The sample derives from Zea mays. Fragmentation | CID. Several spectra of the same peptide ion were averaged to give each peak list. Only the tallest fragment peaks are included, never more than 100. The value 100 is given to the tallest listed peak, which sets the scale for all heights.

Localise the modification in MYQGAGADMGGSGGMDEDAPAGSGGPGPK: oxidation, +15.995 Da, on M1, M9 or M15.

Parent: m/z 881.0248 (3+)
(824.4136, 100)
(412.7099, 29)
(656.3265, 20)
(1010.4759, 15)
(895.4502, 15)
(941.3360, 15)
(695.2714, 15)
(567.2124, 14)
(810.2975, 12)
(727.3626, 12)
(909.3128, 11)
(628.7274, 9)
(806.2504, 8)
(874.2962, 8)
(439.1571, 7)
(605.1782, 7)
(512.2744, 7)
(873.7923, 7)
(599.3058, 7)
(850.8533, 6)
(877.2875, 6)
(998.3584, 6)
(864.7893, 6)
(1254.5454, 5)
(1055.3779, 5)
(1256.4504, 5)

The signal assigned to b5 at 567.2124, b7 at 695.2714 and b8 at 810.2975 is compatible with M1 and not with M9. The signal assigned to b5 at 567.2124, b7 at 695.2714 and b9 at 941.3360 is compatible with M1 and not with M15. The site turns out to be M1: M[Oxidation]YQGAGADMGGSGGMDEDAPAGSGGPGPK.

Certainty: firm
Fragment assignments: 512.2744 y6, 599.3058 y7, 656.3265 y8, 727.3626 y9, 824.4136 y10, 412.7099 y10^2, 895.4502 y11, 1010.4759 y12, 1254.5454 y14, 850.8533 y20^2, 439.1571 b3, 567.2124 b5, 695.2714 b7, 810.2975 b8, 941.3360 b9, 998.3584 b10, 1055.3779 b11, 1256.4504 b14